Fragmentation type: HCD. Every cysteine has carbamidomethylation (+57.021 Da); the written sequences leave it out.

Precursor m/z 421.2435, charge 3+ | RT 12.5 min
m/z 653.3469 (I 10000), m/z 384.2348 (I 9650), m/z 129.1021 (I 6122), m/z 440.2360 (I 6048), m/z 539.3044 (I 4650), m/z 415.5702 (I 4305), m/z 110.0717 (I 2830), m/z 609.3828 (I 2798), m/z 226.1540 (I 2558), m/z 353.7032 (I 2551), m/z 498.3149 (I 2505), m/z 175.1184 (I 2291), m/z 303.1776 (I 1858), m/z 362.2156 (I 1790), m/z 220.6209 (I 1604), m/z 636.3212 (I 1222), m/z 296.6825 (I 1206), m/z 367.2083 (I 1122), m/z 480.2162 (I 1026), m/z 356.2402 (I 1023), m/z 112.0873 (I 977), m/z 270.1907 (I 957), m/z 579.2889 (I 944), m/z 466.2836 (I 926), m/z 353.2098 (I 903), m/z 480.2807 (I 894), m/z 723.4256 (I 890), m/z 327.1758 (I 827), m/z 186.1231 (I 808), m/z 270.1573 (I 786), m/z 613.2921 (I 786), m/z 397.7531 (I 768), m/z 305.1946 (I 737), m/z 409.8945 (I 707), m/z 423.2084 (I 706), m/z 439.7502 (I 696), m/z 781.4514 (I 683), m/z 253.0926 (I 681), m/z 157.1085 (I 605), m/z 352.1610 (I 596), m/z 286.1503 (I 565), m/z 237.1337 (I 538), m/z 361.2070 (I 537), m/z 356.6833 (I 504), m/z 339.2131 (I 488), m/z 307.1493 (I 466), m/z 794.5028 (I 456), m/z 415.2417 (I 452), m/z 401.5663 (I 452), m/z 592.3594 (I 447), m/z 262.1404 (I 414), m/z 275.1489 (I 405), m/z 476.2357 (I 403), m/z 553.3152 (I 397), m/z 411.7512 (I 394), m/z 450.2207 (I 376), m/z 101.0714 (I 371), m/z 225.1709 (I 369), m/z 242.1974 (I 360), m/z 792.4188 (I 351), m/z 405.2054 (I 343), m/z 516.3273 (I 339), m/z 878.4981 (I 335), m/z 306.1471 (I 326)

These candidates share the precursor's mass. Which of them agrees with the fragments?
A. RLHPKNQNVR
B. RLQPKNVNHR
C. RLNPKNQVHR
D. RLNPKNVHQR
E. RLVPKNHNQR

D, that is, RLNPKNVHQR.

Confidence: firm
Matched peaks: 175.1184 -> y1, 303.1776 -> y2, 440.2360 -> y3, 220.6209 -> y3 2+, 539.3044 -> y4, 270.1573 -> y4 2+, 653.3469 -> y5, 327.1758 -> y5 2+, 781.4514 -> y6, 878.4981 -> y7, 439.7502 -> y7 2+, 553.3152 -> y9 2+, 270.1907 -> b2, 384.2348 -> b3, 609.3828 -> b5, 305.1946 -> b5 2+, 723.4256 -> b6, 362.2156 -> b6 2+, 411.7512 -> b7 2+, 480.2807 -> b8 2+, 157.1085 -> y1-H2O, 286.1503 -> y2-NH3, 423.2084 -> y3-NH3, 636.3212 -> y5-NH3, 367.2083 -> b3-NH3, 592.3594 -> b5-NH3, 296.6825 -> b5-NH3 2+, 353.2098 -> b6-H2O 2+, 353.7032 -> b6-NH3 2+, 242.1974 -> a2, 356.2402 -> a3, 415.2417 -> precursor-H2O 3+, 415.5702 -> precursor-NH3 3+, 226.1540 -> int(PK), 237.1337 -> int(VH), 101.0714 -> Imm-Q, 110.0717 -> Imm-H, 112.0873 -> Imm-R-NH3